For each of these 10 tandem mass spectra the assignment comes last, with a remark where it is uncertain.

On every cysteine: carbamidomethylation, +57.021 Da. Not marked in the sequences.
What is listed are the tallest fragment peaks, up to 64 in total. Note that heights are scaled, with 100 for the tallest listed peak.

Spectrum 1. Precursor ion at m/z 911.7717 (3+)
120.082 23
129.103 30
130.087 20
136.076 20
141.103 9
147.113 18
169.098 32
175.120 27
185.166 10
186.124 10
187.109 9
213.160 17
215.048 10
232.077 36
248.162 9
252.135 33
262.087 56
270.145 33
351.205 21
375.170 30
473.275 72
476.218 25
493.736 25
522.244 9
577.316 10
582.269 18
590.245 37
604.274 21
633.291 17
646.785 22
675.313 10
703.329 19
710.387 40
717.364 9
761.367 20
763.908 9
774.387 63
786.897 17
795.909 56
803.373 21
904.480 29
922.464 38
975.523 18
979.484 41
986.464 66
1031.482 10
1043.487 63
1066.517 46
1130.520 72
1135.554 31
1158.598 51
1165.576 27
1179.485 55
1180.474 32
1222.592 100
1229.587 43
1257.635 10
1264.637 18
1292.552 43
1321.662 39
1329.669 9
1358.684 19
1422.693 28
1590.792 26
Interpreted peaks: 147.113 = y1 +K, 248.162 = y2 +T, 473.275 = y4 +PQ, 717.364 = y6 +PM[+15.9949], 774.387 = y7 +G, 986.464 = y9 +PD, 493.736 = y9²⁺, 1043.487 = y10 +G, 522.244 = y10²⁺, 1130.520 = y11 +S, 1229.587 = y12 +V, 1179.485 = b12, 1292.552 = b13 +I, 129.103 = y1-H2O, 130.087 = y1-NH3, 710.387 = y7-CH4SO, 922.464 = y9-CH4SO, 979.484 = y10-CH4SO, 1066.517 = y11-CH4SO
Likeliest peptide: NMITGAAQM[+31.9898]DGGILVVSGPDGPM[+15.9949]PQTK (prob. 20%) / NM[+31.9898]ITGAAQMDGGILVVSGPDGPM[+15.9949]PQTK (prob. 15%)
Same sequence; the site is what is uncertain.
Measured neutral mass: 2732.293 Da

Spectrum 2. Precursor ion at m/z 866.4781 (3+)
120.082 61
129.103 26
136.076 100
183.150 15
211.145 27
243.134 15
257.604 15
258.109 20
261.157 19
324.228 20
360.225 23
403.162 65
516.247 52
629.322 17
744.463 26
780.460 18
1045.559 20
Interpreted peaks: 261.157 = y2 +NK, 360.225 = y3 +V, 744.463 = y7, 403.162 = b4, 516.247 = b5 +I, 129.103 = y1-H2O, 183.150 = internal-PI-CO, 211.145 = internal-PI, 243.134 = internal-IE, 258.109 = internal-EQ, 324.228 = internal-PIL, 136.076 = imm Y
Likeliest peptide: [+27.9949]-GGYPILIIAEDIEQEALATLVVNK (prob. 40%)
Measured neutral mass: 2596.412 Da

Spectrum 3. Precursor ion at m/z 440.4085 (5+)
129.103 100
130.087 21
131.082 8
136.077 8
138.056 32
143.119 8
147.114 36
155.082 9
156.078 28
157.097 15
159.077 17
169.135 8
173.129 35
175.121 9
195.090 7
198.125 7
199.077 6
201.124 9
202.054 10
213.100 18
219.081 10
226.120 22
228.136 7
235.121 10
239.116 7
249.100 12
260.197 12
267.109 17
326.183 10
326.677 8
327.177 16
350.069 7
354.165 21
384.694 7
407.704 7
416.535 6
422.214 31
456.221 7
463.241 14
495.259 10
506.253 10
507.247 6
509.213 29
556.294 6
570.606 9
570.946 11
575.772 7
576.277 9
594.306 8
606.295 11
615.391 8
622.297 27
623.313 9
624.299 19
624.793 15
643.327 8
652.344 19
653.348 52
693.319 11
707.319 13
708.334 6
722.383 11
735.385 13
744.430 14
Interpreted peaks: 156.078 = y1 +H, 213.100 = y2 +G, 326.183 = y3 +I, 463.241 = y4 +H, 507.247 = y10²⁺, 575.772 = y11²⁺ +H, 624.299 = y12²⁺ +P, 416.535 = y12³⁺, 570.606 = y16³⁺, 157.097 = b2 +GV, 228.136 = b3 +A, 195.090 = y2-H2O, 129.103 = a2, 570.946 = y16³⁺+i, 576.277 = y11²⁺+i
Likeliest peptide: GVAM[+15.9949]NPVEHPHGGGNHQHIGH (prob. 85%)
Modifications: oxidation on M4; Measured neutral mass: 2197.006 Da

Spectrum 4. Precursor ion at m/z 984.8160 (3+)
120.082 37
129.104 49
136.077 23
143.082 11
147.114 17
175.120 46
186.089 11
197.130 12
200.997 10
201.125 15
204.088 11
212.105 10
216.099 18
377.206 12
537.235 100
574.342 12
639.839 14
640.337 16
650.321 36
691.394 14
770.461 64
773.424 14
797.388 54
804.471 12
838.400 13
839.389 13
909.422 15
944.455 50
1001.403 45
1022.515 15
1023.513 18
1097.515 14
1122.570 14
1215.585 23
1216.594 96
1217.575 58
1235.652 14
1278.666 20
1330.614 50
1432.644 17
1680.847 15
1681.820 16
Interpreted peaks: 147.114 = y1 +K, 377.206 = y3 +TE, 537.235 = y4 +C, 650.321 = y5 +I, 797.388 = y6 +F, 944.455 = y7 +F, 1330.614 = y11, 691.394 = b7, 804.471 = b8 +L, 1278.666 = b13, 639.839 = b13²⁺, 129.104 = y1-H2O, 212.105 = internal-GPG, 120.082 = imm F, 640.337 = b13²⁺+i
Likeliest peptide: KHTGPGILSMANAGANTNGSQFFICTEK isolated at M+1 (prob. 90%)
Modifications: only the fixed ones; Measured neutral mass: 2951.426 Da (M+1 peak)

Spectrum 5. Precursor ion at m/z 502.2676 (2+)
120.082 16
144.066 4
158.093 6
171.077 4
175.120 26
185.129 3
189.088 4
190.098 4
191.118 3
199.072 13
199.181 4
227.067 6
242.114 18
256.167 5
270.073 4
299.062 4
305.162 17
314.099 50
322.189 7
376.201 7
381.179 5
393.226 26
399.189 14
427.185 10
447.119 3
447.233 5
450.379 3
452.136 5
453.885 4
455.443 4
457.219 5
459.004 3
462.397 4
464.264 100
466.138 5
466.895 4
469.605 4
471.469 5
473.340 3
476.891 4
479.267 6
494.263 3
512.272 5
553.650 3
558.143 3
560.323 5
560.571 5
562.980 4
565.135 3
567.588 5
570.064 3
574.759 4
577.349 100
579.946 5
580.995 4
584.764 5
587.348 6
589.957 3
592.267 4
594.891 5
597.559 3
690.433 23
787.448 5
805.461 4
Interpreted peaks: 175.120 = y1 +R, 322.189 = y2 +F, 393.226 = y3 +A, 464.264 = y4 +A, 577.349 = y5 +L, 690.433 = y6 +I, 805.461 = y7 +D, 199.072 = b2 +D[-18.0106]T, 314.099 = b3 +D, 427.185 = b4 +I, 158.093 = y1-NH3, 305.162 = y2-NH3, 376.201 = y3-NH3, 447.233 = y4-NH3, 560.323 = y5-NH3, 787.448 = y7-H2O, 171.077 = a2, 399.189 = a4, 185.129 = internal-LA, 256.167 = internal-LAA, 120.082 = imm F
Likeliest peptide: D[-18.0106]TDILAAFR (prob. 50%) / DT[-18.0106]DILAAFR (prob. 35%)
Same sequence; the site is what is uncertain.
Measured neutral mass: 1002.521 Da

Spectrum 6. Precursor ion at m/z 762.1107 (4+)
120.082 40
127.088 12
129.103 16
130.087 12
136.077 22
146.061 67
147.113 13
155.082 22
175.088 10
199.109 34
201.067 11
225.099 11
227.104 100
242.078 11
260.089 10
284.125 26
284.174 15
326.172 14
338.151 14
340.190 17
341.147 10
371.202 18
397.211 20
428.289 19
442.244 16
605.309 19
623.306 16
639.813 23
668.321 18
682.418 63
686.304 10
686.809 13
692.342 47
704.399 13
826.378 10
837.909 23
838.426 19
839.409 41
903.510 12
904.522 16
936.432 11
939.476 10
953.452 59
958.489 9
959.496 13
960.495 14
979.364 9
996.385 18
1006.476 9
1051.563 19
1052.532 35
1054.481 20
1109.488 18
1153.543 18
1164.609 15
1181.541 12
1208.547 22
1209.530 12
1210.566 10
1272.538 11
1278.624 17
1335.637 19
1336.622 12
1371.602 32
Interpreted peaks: 147.113 = y1 +K, 284.174 = y2 +H, 371.202 = y3 +S, 442.244 = y4 +A, 605.309 = y5 +Y, 692.342 = y6 +S, 839.409 = y7 +F, 953.452 = y8 +N, 1052.532 = y9 +V, 1181.541 = y10 +E, 1278.624 = y11 +P, 639.813 = y11²⁺, 1335.637 = y12 +G, 668.321 = y12²⁺, 837.909 = y15²⁺ +PEL, 996.385 = b7, 1272.538 = b9 +YI, 1371.602 = b10 +V, 686.304 = b10²⁺, 129.103 = y1-H2O, 130.087 = y1-NH3, 936.432 = y8-NH3, 979.364 = b7-NH3, 338.151 = a2, 127.088 = internal-GP-CO, 155.082 = internal-GP, 199.109 = internal-PE-CO, 225.099 = internal-SH, 227.104 = internal-PE, 284.125 = internal-GPE, 326.172 = internal-VPE, 340.190 = internal-PEL, 397.211 = internal-PELG, 623.306 = internal-PELGPE, 120.082 = imm F, 136.077 = imm Y, 686.809 = b10²⁺+i
Likeliest peptide: W[+31.9898]FDTNYHYIVPELGPEVNFSYASHK (prob. 80%)
Measured neutral mass: 3044.414 Da

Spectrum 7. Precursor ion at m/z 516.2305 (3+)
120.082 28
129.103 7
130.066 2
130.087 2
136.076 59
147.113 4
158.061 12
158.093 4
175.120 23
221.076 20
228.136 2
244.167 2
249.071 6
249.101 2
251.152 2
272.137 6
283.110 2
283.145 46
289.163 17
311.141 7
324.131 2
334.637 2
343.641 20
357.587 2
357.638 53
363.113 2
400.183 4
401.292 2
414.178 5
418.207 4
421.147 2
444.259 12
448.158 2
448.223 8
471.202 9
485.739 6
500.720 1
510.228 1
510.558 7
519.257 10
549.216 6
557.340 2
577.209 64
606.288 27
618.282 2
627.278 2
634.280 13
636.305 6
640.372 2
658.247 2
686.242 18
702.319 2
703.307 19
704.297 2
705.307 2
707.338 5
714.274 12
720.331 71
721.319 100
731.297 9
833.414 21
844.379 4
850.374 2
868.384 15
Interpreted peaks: 175.120 = y1 +R, 289.163 = y2 +N, 418.207 = y3 +E, 519.257 = y4 +T, 606.288 = y5 +S, 720.331 = y6 +N, 833.414 = y7 +I, 485.739 = y8²⁺ +H, 577.209 = b5, 714.274 = b6 +H, 357.638 = b6²⁺, 414.178 = b7²⁺ +I, 471.202 = b8²⁺ +N, 158.093 = y1-NH3, 272.137 = y2-NH3, 702.319 = y6-H2O, 703.307 = y6-NH3, 618.282 = y11-NH3²⁺, 549.216 = a5, 510.228 = prec-H2O³⁺, 510.558 = prec-NH3³⁺, 228.136 = internal-IN, 249.101 = internal-E[-18.0106]H, 251.152 = internal-HI, 120.082 = imm F
Likeliest peptide: M[+15.9949]FNGE[-18.0106]HINSTENR (prob. 80%)
Measured neutral mass: 1545.670 Da

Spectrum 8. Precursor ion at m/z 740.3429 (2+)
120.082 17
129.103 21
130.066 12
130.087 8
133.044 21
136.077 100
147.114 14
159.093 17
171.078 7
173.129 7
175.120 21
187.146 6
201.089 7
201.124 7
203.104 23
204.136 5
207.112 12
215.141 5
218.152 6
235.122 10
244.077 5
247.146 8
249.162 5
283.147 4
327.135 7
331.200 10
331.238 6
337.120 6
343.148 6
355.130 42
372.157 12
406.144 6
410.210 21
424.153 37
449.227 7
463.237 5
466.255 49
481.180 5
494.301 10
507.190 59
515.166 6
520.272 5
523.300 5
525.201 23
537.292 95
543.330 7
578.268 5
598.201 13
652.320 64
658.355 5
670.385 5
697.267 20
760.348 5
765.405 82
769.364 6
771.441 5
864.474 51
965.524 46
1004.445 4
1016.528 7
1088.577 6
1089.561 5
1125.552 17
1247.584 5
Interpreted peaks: 175.120 = y1 +R, 466.255 = y4 +PGH, 537.292 = y5 +A, 652.320 = y6 +D, 765.405 = y7 +I, 864.474 = y8 +V, 965.524 = y9 +T, 1125.552 = y10 +C, 355.130 = b2 +[+27.9949]-YY, 515.166 = b3 +C, 449.227 = y4-NH3, 337.120 = b2-H2O, 598.201 = b4-H2O, 697.267 = b5-H2O, 327.135 = a2, 173.129 = internal-TV-CO, 201.124 = internal-TV, 133.044 = imm C(cam), 136.077 = imm Y
Likeliest peptide: [+27.9949]-YYCTVIDAPGHR (prob. 85%)
Modifications: formylation on the N-terminus; Measured neutral mass: 1478.671 Da

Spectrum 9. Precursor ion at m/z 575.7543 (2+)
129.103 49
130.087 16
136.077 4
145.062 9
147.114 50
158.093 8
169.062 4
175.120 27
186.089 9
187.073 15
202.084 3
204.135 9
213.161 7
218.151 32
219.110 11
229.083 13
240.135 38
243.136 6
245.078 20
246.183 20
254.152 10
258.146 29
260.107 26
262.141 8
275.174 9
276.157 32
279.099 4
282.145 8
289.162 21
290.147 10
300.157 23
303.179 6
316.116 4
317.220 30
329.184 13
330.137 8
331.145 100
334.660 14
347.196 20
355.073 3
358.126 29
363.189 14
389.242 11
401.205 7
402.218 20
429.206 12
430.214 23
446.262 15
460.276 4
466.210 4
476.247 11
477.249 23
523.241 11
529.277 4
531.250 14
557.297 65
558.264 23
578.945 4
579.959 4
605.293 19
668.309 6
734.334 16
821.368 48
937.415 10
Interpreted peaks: 175.120 = y1 +R, 476.247 = y4 +EAT, 605.293 = y5 +E, 734.334 = y6 +E, 821.368 = y7 +S, 145.062 = b2 +SG, 202.084 = b3 +G, 330.137 = b4 +Q, 158.093 = y1-NH3, 466.210 = y8-H2O²⁺, 523.241 = y10-H2O²⁺
Likeliest peptide: SGGQSEEEATR (prob. 90%)
Modifications: none; Measured neutral mass: 1149.494 Da

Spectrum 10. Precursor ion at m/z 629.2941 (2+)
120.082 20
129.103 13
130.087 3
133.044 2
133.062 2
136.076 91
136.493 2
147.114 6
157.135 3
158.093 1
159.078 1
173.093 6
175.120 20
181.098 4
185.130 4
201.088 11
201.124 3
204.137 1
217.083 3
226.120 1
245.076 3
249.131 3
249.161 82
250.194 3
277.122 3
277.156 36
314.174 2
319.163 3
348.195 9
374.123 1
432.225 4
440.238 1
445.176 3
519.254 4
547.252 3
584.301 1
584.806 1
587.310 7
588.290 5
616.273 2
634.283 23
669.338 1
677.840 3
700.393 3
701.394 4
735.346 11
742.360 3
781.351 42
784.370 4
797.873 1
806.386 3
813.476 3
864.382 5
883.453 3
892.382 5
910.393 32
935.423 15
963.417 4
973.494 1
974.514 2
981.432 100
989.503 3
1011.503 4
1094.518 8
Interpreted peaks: 175.120 = y1 +R, 432.225 = y4 +GAE, 519.254 = y5 +S, 634.283 = y6 +S[+27.9949], 781.351 = y7 +F, 910.393 = y8 +E, 981.432 = y9 +A, 1094.518 = y10 +L, 277.156 = b2 +YL, 348.195 = b3 +A, 158.093 = y1-NH3, 616.273 = y6-H2O, 892.382 = y8-H2O, 963.417 = y9-H2O, 249.161 = a2, 157.135 = internal-LA-CO, 173.093 = internal-AE-CO, 185.130 = internal-LA, 201.088 = internal-AE, 277.122 = internal-EF, 314.174 = internal-LAE, 120.082 = imm F, 136.076 = imm Y
Likeliest peptide: YLAEFS[+27.9949]SGAER (prob. 70%) / YLAEFSS[+27.9949]GAER (prob. 20%)
Same sequence; the site is what is uncertain.
Measured neutral mass: 1256.574 Da

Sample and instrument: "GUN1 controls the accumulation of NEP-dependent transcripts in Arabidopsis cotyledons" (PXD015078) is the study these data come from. The sample was prepared from Arabidopsis thaliana. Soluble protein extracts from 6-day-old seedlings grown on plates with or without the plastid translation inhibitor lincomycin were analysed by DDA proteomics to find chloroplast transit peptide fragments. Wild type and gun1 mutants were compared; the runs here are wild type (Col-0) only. The protein sample was treated with trypsin for digestion. For these measurements the instrument was Q Exactive.